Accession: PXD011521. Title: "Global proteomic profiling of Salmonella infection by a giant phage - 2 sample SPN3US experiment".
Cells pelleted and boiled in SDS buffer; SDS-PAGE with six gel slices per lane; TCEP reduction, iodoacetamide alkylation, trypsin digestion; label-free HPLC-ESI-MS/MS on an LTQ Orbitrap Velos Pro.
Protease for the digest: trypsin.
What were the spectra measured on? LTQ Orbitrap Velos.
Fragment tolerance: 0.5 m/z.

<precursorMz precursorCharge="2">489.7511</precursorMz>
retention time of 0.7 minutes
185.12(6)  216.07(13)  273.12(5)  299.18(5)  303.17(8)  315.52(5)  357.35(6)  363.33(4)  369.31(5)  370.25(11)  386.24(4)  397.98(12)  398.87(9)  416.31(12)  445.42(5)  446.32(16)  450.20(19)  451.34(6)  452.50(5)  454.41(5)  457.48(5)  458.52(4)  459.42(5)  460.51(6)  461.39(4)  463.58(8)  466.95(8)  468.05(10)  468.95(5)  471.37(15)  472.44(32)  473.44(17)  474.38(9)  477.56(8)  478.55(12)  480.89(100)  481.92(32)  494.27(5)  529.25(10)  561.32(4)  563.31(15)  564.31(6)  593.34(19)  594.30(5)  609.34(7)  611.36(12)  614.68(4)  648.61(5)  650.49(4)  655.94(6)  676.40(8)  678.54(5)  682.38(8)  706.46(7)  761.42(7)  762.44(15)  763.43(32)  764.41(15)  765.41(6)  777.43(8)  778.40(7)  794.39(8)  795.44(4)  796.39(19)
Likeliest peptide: SQSLISMGR (0.99)
Mods: none | Formula: C39H71N13O14S | Theoretical neutral mass: 977.4964 Da | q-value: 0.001 | Neutral mass: 977.488 Da | Order taken from the database: M7-R9
Marked peaks: 480.89 is precursor-18^2 | 763.43 is y7 | 450.20 is y4 | 446.32 is y8^2 | 764.41 is y7 iso1 | 563.31 is y5 | 216.07 is b2 | 416.31 is b4 | 529.25 is b5 | 303.17 is b3 | 676.40 is y6 | 451.34 is y4 iso1 | 564.31 is y5 iso1 | 363.33 is y3